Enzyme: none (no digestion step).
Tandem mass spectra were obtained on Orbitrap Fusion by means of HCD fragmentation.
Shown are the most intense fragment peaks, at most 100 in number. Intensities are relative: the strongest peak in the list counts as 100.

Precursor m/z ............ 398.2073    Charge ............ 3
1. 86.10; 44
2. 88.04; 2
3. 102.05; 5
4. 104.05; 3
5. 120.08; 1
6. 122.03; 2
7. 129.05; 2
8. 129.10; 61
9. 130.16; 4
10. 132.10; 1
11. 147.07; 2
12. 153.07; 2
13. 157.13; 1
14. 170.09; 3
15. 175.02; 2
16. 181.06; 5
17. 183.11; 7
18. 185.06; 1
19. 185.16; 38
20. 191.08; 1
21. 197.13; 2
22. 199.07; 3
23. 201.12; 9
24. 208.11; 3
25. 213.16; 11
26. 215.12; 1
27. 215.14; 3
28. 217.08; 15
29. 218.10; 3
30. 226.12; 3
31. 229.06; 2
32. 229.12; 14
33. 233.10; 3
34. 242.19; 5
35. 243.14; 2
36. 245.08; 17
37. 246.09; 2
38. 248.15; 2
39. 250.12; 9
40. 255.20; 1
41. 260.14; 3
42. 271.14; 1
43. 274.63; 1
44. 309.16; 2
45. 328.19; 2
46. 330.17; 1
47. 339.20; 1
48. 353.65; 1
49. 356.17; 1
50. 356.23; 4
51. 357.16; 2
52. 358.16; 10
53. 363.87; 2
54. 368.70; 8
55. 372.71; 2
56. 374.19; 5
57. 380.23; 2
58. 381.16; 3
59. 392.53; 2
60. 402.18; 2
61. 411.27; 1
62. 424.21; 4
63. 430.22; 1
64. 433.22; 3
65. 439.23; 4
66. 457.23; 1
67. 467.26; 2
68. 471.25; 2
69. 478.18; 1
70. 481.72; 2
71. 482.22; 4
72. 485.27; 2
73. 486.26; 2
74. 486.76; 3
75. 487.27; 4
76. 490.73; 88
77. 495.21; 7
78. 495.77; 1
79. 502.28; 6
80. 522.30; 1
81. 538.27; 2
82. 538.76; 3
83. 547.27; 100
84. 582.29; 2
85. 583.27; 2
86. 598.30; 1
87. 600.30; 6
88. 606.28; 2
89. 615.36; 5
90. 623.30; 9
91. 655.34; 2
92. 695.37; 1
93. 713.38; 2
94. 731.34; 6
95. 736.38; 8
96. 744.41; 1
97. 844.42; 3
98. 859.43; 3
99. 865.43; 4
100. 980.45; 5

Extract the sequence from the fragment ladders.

At charge 3+, a precursor m/z of 398.2073 gives a neutral mass of 1191.600 Da.

The y-ion series, read from the C-terminus, with a start of 19.018 (water plus a proton):
y1 122.03: +103.01 = C
y2 250.12: +128.09 = K
y3 381.16: +131.04 = M
y4 495.21: +114.05 = N
y5 623.30: +128.09 = K
y6 736.38: +113.08 = L/I
y7 865.43: +129.05 = E
y8 980.45: +115.02 = D
End of the y ladder to MH+: 212.16 = tentatively L/I + V, order unknown

Reading from the N-terminal end, the b series starts at a proton (1.007):
b2 213.16: +212.15 = tentatively L/I + V, order unknown
b3 328.19: +115.03 = D
b4 457.23: +129.04 = E

Partial sequence: <212.15>DELKNMKC. Mass does not tell L from I, so L stands for either.

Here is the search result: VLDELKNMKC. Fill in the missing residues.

The gap of 212.15 is VL, calculated 212.152.
Whole peptide: calculated 1191.599 Da, measured 1191.600.

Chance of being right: 99%
Assignments: [(86.10, "Imm-L/I"), (88.04, "Imm-D"), (102.05, "Imm-E"), (104.05, "Imm-M"), (122.03, "y1"), (185.16, "a2"), (191.08, "y3(2+)"), (201.12, "internal LD-CO"), (213.16, "b2"), (217.08, "internal DE-CO"), (218.10, "internal NM-CO"), (229.12, "internal LD"), (233.10, "y2-NH3"), (242.19, "internal LK"), (243.14, "internal KN"), (245.08, "internal DE"), (246.09, "internal NM"), (250.12, "y2"), (260.14, "internal MK"), (328.19, "b3"), (356.23, "internal LKN"), (358.16, "internal LDE"), (368.70, "y6(2+)"), (374.19, "internal KNM"), (381.16, "y3"), (392.53, "prec-NH3(3+)"), (424.21, "y7-H2O(2+)"), (433.22, "y7(2+)"), (457.23, "b4"), (471.25, "internal LDEL"), (478.18, "y4-NH3"), (481.72, "y8-H2O(2+)"), (482.22, "y8-NH3(2+)"), (485.27, "internal ELKN"), (486.26, "internal DELK"), (487.27, "internal LKNM"), (490.73, "y8(2+)"), (495.21, "y4"), (502.28, "internal KNMK"), (538.27, "y9-H2O(2+)"), (538.76, "y9-NH3(2+)"), (547.27, "y9(2+)"), (606.28, "y5-NH3"), (623.30, "y5"), (736.38, "y6"), (865.43, "y7"), (980.45, "y8")]